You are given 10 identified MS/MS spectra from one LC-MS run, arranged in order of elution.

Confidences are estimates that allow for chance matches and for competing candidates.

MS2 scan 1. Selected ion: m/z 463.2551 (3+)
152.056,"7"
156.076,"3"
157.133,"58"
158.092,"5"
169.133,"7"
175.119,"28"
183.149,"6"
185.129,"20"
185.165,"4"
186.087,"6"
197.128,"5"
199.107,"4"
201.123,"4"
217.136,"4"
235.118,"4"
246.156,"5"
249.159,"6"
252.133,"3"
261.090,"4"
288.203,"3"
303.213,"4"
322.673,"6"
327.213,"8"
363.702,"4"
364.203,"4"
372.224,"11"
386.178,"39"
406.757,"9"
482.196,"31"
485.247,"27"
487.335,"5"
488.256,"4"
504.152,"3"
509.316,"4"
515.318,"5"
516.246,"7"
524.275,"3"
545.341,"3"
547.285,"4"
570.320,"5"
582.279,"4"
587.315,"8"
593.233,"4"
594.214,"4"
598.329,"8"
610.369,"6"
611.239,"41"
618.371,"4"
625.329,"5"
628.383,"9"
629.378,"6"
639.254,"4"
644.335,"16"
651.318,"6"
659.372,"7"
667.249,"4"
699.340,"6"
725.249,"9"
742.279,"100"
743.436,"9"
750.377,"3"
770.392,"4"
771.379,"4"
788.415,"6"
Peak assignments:
m/z 175.119: y1
m/z 288.203: y2
m/z 487.335: y4
m/z 618.371: y5
m/z 327.213: b3
m/z 699.340: b6
m/z 158.092: y1-NH3
Putative IDs:
- RVAENEAMAKLR, probability 90%
Modified residues: none
Chemical formula: C57H102N20O18S
Precursor error: +2.4 ppm
Order not shown by the fragments: R1-A3, E4-E6, A9-K10

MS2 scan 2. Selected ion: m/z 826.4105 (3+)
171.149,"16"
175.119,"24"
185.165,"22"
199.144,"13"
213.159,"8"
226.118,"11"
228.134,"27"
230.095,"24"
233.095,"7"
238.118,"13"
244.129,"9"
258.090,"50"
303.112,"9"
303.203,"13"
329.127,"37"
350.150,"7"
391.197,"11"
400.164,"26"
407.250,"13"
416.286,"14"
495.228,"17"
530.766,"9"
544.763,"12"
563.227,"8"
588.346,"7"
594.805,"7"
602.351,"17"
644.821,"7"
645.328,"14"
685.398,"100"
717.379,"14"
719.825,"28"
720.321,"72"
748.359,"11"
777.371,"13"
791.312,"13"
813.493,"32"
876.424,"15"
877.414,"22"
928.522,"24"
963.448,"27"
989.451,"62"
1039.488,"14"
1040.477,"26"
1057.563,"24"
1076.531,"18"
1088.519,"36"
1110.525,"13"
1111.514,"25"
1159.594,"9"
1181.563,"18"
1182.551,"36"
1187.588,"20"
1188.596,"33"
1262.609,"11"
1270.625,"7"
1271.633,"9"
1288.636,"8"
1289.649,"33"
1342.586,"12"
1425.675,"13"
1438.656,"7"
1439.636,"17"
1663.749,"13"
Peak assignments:
m/z 175.119: y1
m/z 588.346: y5
m/z 685.398: y6
m/z 813.493: y7
m/z 407.250: y7^2+
m/z 928.522: y8
m/z 1057.563: y9
m/z 1188.596: y10
m/z 594.805: y10^2+
m/z 1289.649: y11
m/z 645.328: y11^2+
m/z 199.144: b2
m/z 777.371: b6
m/z 989.451: b8
m/z 495.228: b8^2+
m/z 1088.519: b9
m/z 544.763: b9^2+
m/z 1187.588: b10
m/z 1288.636: b11
m/z 644.821: b11^2+
m/z 1663.749: b14
m/z 1270.625: b11-H2O
m/z 171.149: a2
m/z 1159.594: a10
m/z 228.134: int. QV
m/z 230.095: int. C(+57.02)P-CO
m/z 233.095: int. TM
m/z 244.129: int. DK
m/z 258.090: int. C(+57.02)P
m/z 1271.633: b11-H2O 13C
Putative IDs:
- VVFRDC(+57.02)PDVVTMEDKPSQVVR selected as M+1, probability 90%
Modified residues: carbamidomethylation on C6
Chemical formula: C106H174N30O34S2
Order not shown by the fragments: F3-C6, P7-D8, S17-V20
Probably co-isolated: VLPC(+57.02)AAYC(+57.02)NGELGVK/2 at m/z 825.90, with b2 213.159, y3 303.203, y4 416.286, y6 602.351, y8 876.424, y9 1039.488, y10 1110.525, y11 1181.563

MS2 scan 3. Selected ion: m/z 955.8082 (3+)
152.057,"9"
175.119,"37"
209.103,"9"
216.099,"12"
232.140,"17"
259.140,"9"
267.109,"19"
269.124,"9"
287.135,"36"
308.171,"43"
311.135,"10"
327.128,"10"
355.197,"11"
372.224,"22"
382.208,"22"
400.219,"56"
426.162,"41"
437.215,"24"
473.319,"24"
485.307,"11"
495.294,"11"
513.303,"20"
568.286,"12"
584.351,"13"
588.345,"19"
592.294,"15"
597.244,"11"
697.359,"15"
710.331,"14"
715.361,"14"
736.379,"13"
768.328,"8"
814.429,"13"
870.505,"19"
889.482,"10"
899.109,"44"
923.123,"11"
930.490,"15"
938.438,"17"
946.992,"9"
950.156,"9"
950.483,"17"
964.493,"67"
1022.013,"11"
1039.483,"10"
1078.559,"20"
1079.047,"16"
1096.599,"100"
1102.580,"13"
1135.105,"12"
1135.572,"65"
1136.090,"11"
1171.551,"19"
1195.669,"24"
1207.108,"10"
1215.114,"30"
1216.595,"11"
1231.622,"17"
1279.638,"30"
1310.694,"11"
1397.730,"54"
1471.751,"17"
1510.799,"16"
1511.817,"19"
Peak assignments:
m/z 175.119: y1
m/z 473.319: y4
m/z 588.345: y5
m/z 889.482: y8
m/z 1102.580: y11
m/z 1231.622: y12
m/z 964.493: y18^2+
m/z 1022.013: y19^2+
m/z 1078.559: y20^2+
m/z 1135.105: y21^2+
m/z 1215.114: y22^2+
m/z 1279.638: y23^2+
m/z 899.109: y24^3+
m/z 308.171: b3
m/z 437.215: b4
m/z 597.244: b5
m/z 710.331: b6
m/z 938.438: b8
m/z 1039.483: b9
Putative IDs:
- VAHEC(+57.02)ILDTRPLNDEGGVSVDDVAKR, probability 99%
Modified residues: carbamidomethylation on C5
Chemical formula: C119H197N37O43S
Precursor error: -2.1 ppm
Order not shown by the fragments: V1-A2, R10-D14, G16-V18, S19-D21, V23-K25
Probably co-isolated: TGGALISDVPEGPAKEAGLK/2 at m/z 955.52, with b3 216.099, b4 287.135, b5 400.219, b6 513.303, b8 715.361, b9 814.429, y9 870.505, y11 1096.599, y12 1195.669, y13 1310.694, y14 1397.730

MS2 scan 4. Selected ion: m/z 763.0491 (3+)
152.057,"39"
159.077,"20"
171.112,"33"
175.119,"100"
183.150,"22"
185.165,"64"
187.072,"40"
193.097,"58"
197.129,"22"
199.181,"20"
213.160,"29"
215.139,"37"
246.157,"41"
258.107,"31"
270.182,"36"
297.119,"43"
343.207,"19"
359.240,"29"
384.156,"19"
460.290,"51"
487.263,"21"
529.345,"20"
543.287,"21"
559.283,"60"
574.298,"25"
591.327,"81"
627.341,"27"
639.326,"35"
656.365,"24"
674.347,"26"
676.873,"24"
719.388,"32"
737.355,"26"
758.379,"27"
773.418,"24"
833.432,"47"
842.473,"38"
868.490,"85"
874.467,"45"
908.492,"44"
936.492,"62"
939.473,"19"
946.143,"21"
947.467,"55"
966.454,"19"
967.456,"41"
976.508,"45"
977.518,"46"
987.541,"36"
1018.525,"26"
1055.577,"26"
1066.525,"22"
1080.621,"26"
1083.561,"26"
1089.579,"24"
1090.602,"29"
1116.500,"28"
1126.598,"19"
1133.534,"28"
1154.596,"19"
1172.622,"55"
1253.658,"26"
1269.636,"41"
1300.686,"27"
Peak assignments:
m/z 175.119: y1
m/z 246.157: y2
m/z 359.240: y3
m/z 460.290: y4
m/z 591.327: y5
m/z 719.388: y6
m/z 833.432: y7
m/z 947.467: y8
m/z 1018.525: y9
m/z 1133.534: y10
m/z 384.156: b3
m/z 639.326: b5
m/z 936.492: b8
m/z 1083.561: b9
m/z 1154.596: b10
m/z 1269.636: b11
m/z 574.298: y5-NH3
m/z 1116.500: y10-NH3
m/z 1066.525: b9-NH3
m/z 193.097: a2
m/z 1126.598: a10
m/z 258.107: int. ADA
Putative IDs:
- GYYVRPTVFADANNQMTIAR, probability 99%
Modified residues: none
Chemical formula: C101H155N29O30S
Precursor error: +1.7 ppm
Order not shown by the fragments: G1-Y3, V4-R5, P6-V8

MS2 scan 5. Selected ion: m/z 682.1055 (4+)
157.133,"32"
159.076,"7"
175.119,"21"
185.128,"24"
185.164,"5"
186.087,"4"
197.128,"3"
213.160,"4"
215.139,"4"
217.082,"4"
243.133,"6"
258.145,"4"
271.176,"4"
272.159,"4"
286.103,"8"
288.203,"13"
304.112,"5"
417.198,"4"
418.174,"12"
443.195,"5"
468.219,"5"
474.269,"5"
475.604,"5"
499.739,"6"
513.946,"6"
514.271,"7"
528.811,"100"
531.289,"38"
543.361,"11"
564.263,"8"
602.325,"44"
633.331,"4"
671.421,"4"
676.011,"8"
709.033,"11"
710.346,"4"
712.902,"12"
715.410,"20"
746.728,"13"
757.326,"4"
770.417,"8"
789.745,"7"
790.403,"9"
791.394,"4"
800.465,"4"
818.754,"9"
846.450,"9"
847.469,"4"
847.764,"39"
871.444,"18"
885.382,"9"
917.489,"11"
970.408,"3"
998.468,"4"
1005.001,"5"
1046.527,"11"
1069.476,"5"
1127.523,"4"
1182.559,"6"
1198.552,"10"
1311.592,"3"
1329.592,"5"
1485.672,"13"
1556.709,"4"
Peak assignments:
m/z 175.119: y1
m/z 288.203: y2
m/z 543.361: y5
m/z 528.811: y9^2+
m/z 712.902: y12^2+
m/z 475.604: y12^3+
m/z 770.417: y13^2+
m/z 513.946: y13^3+
m/z 676.011: y17^3+
m/z 709.033: y18^3+
m/z 746.728: y19^3+
m/z 789.745: y20^3+
m/z 818.754: y21^3+
m/z 847.764: y22^3+
m/z 871.444: y23^3+
m/z 185.128: b2
m/z 272.159: b3
m/z 271.176: y2-NH3
m/z 1005.001: y17-NH3^2+
m/z 157.133: a2
m/z 185.164: int. LV-CO
m/z 213.160: int. LV
m/z 215.139: int. EL-CO
m/z 217.082: int. SE
m/z 243.133: int. EL
m/z 286.103: int. SSE-H2O
m/z 304.112: int. SSE
m/z 417.198: int. SSEL
Putative IDs:
- LASSELVEELDDRPDLREDAALIR, probability 99%
Modified residues: none
Chemical formula: C115H193N33O43
Precursor error: -0.0 ppm
Order not shown by the fragments: E8-D11, R13-D15, L16-D19, A20-L22
Probably co-isolated: TGVC(+57.02)PNQQIEAMIAGGEIR/3 at m/z 682.00, with b2 159.076, b3 258.145, b4 418.174, y4 474.269, y5 531.289, y6 602.325, y7 715.410, b7 757.326, y8 846.450, b8 885.382, y9 917.489, b9 998.468, y10 1046.527, b11 1198.552, b12 1329.592

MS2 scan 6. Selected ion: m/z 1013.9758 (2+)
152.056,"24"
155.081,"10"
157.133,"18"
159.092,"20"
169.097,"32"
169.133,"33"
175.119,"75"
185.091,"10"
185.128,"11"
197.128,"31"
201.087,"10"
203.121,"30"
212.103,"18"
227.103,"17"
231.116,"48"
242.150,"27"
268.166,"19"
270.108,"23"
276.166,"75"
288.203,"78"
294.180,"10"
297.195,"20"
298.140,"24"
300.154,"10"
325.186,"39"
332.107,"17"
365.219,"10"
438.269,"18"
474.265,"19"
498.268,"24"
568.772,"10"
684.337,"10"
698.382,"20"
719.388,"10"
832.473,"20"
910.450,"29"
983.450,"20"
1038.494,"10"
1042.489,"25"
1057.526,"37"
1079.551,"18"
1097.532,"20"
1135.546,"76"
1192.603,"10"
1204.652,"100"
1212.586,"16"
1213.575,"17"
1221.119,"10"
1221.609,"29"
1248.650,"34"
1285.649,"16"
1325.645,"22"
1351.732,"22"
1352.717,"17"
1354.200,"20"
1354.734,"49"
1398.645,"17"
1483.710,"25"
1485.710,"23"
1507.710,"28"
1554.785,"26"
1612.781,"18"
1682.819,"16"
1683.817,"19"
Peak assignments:
m/z 175.119: y1
m/z 719.388: y6
m/z 832.473: y7
m/z 1204.652: y10
m/z 1351.732: y11
m/z 1682.819: y14
m/z 212.103: b3-H2O
m/z 1683.817: y14 13C
Putative IDs:
- AASDESDFPFQILC(+57.02)LSAR, probability 90%
Modified residues: carbamidomethylation on C14
Chemical formula: C88H135N23O30S
Precursor error: -4.7 ppm
Order not shown by the fragments: A1-D4, E5-D7, P9-Q11, L13-A17

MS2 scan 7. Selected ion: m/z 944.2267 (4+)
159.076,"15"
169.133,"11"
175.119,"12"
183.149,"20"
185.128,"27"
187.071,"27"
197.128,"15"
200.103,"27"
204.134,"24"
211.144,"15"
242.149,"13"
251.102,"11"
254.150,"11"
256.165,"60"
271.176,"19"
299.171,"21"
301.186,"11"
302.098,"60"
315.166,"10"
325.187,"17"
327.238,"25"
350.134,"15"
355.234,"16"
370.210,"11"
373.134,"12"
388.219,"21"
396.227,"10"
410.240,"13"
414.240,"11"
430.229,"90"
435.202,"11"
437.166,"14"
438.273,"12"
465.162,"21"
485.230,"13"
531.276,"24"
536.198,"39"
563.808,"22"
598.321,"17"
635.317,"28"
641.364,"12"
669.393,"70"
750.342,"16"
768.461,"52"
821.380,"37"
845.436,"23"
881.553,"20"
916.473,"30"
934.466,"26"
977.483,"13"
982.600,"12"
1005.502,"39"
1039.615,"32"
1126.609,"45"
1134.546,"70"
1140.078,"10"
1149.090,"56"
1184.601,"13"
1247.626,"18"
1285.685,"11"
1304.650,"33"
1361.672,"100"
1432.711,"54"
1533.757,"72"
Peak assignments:
m/z 204.134: y2
m/z 430.229: y4
m/z 531.276: y5
m/z 845.436: y8
m/z 916.473: y9
m/z 1126.609: y11
m/z 563.808: y11^2+
m/z 1432.711: y28^2+
m/z 200.103: b3
m/z 299.171: b4
m/z 370.210: b5
m/z 485.230: b6
m/z 598.321: b7
m/z 315.166: y3-H2O
m/z 271.176: a4
m/z 242.149: int. AVA
Putative IDs:
- AGAVADILQAGGVTYDRISTLGMGENSPIASNLTPEGK, probability 90%
Modified residues: none
Chemical formula: C161H265N45O57S
Precursor error: -4.4 ppm
Order not shown by the fragments: A1-A3, L8-A10, G11-S27, P28-I29, S31-L33, P35-E36, G37-K38
Probably co-isolated: IAAVTAGGIEALADTVMER/2 at m/z 944.49, with y1 175.119, b2 185.128, b3 256.165, b4 355.234, y3 435.202, y5 635.317, b8 641.364, y6 750.342, y7 821.380, y8 934.466, y9 1005.502, y10 1134.546, y11 1247.626, y12 1304.650, y13 1361.672, y15 1533.757

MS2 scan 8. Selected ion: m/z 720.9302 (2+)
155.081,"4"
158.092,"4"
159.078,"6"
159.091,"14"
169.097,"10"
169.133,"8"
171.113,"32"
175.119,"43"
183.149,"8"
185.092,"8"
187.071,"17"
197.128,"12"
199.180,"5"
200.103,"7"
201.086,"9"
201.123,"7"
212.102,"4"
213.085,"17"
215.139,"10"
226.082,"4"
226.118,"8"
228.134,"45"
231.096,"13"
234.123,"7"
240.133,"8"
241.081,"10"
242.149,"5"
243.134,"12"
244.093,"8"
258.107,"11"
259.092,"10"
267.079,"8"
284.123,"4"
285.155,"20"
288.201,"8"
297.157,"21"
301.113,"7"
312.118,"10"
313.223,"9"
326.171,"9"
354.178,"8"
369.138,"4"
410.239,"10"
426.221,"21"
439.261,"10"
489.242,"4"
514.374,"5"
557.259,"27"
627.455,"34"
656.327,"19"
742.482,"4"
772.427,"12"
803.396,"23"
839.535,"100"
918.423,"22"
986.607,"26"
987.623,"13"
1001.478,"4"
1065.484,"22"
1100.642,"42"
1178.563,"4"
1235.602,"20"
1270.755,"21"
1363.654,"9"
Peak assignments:
m/z 175.119: y1
m/z 288.201: y2
m/z 514.374: y4
m/z 627.455: y5
m/z 742.482: y6
m/z 839.535: y7
m/z 986.607: y8
m/z 1100.642: y9
m/z 1270.755: y11
m/z 171.113: b2
m/z 228.134: b3
m/z 158.092: y1-NH3
m/z 285.155: int. GLN
m/z 326.171: int. PDL
Putative IDs:
- AVGLNFPDLLIIR, probability 99%
Modified residues: none
Chemical formula: C68H113N17O17
Precursor error: -2.9 ppm
Order not shown by the fragments: A1-V2
Probably co-isolated: EEAGENPAQGLFDFVMGGHR/3 at m/z 721.00, with b2 259.092, y4 426.221, y5 557.259, y6 656.327, y7 803.396, y8 918.423, y11 1235.602, y12 1363.654

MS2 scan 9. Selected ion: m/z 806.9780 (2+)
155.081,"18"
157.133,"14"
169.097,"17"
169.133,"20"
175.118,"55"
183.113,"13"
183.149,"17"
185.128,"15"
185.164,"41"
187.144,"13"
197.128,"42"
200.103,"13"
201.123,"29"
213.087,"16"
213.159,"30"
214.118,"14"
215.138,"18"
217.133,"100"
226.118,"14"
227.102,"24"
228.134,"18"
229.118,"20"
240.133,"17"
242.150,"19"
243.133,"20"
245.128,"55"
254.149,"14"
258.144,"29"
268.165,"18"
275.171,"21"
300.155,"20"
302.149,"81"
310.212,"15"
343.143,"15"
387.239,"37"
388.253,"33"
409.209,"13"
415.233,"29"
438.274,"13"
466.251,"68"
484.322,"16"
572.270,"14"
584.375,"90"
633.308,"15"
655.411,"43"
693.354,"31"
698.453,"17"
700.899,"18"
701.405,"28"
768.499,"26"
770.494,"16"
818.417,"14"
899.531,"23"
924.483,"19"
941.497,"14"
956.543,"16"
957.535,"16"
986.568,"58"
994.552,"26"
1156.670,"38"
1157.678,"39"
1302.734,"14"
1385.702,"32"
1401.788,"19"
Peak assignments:
m/z 275.171: y2
m/z 388.253: y3
m/z 584.375: y5
m/z 655.411: y6
m/z 768.499: y7
m/z 899.531: y8
m/z 986.568: y9
m/z 1156.670: y11
m/z 700.899: y13^2+
m/z 213.159: b2
m/z 310.212: b3
m/z 258.144: y2-NH3
m/z 185.164: a2
m/z 268.165: int. APV
m/z 302.149: int. PFG
m/z 415.233: int. PFGL
m/z 633.308: int. PFGLSM
m/z 701.405: y13^2+ 13C
m/z 1157.678: y11 13C
Putative IDs:
- IVPFGLSMLAPVLQK, probability 99%
Modified residues: none
Chemical formula: C77H129N17O18S
Precursor error: -0.5 ppm
Order not shown by the fragments: I1-V2, G5-L6, P11-V12, Q14-K15

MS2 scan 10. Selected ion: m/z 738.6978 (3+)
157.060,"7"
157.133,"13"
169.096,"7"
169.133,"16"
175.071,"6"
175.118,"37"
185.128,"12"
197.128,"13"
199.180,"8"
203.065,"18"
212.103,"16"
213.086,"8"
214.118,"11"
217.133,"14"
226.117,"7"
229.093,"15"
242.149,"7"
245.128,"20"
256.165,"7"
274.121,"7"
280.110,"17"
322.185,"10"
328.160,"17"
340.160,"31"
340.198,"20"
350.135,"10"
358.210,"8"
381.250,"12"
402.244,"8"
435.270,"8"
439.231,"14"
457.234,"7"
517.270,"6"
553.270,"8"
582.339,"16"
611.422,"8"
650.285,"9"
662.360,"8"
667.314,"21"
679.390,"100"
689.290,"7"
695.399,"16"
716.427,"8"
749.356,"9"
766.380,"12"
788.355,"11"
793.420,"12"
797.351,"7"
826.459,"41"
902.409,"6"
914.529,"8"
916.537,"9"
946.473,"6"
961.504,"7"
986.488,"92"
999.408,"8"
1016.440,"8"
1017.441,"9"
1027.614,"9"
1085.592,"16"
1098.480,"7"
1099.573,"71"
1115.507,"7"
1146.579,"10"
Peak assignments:
m/z 175.118: y1
m/z 322.185: y2
m/z 435.270: y3
m/z 582.339: y4
m/z 679.390: y5
m/z 340.198: y5^2+
m/z 826.459: y6
m/z 986.488: y7
m/z 1099.573: y8
m/z 203.065: b2
m/z 350.135: b3
m/z 689.290: b6
m/z 788.355: b7
m/z 1016.440: b9
m/z 1115.507: b10
m/z 662.360: y5-NH3
m/z 999.408: b9-NH3
m/z 1098.480: b10-NH3
m/z 175.071: a2
m/z 212.103: int. PN
m/z 214.118: int. VN
m/z 217.133: int. FP-CO
m/z 229.093: int. NN
m/z 245.128: int. FP
m/z 274.121: int. LC(+57.02)
m/z 328.160: int. VNN
m/z 340.160: int. PNQ
m/z 358.210: int. PFI
m/z 439.231: int. PNQV
m/z 553.270: int. PNQVN
m/z 667.314: int. PNQVNN
m/z 1017.441: b9 13C
Putative IDs:
- SDFPNQVNNVLC(+57.02)FPFIFR, probability 99%
Modified residues: carbamidomethylation on C12
Chemical formula: C103H148N26O27S
Precursor error: -0.6 ppm
Order not shown by the fragments: S1-D2, P4-Q6

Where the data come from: Species in the dataset: Alteromonas macleodii and Ruegeria pomeroyi DSS-3. Experimental condition: strain: DSS-3; material: cells; medium: glucose + acetate. The proteins were cleaved with trypsin. The data come from Orbitrap Fusion.